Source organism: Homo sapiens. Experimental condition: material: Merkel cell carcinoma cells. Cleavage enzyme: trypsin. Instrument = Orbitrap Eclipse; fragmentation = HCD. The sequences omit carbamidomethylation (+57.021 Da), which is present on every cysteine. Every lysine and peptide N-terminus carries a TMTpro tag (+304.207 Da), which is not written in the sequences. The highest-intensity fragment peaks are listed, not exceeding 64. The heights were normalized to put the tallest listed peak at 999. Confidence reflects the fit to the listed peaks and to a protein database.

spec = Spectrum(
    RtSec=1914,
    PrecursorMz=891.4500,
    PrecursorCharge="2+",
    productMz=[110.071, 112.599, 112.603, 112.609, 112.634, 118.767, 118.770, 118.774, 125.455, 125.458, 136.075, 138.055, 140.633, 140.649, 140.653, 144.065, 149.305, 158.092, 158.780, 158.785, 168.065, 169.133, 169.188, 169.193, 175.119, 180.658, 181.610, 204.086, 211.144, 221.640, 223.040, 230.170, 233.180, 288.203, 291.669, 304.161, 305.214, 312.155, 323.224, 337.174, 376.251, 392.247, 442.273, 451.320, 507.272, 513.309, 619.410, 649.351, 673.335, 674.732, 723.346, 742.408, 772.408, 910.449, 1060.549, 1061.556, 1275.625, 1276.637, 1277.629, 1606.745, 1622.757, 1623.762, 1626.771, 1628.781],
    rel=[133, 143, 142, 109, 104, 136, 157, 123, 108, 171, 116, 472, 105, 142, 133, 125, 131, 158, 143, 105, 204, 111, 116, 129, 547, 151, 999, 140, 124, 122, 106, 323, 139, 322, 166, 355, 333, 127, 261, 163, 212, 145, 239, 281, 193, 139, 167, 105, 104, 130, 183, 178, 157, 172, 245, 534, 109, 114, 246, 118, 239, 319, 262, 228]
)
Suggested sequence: SDTDVSMPLVEER [90%]
Modified residues: only the fixed ones
Monoisotopic mass: 1780.8838 Da
Precursor mass error: +0.9 ppm
Cleavages seen: 6 of 12
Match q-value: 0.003
Observed mass: 1780.885 Da
Order not shown by the fragments: T3-D4, V5-M7, P8-E11
Identified fragments:
158.092 y_1-NH3
175.119 y_1
304.161 y_2
305.214 tag ion
392.247 b_1
507.272 b_2
723.346 b_4
742.408 y_6
1275.625 y_11
1276.637 y_11 13C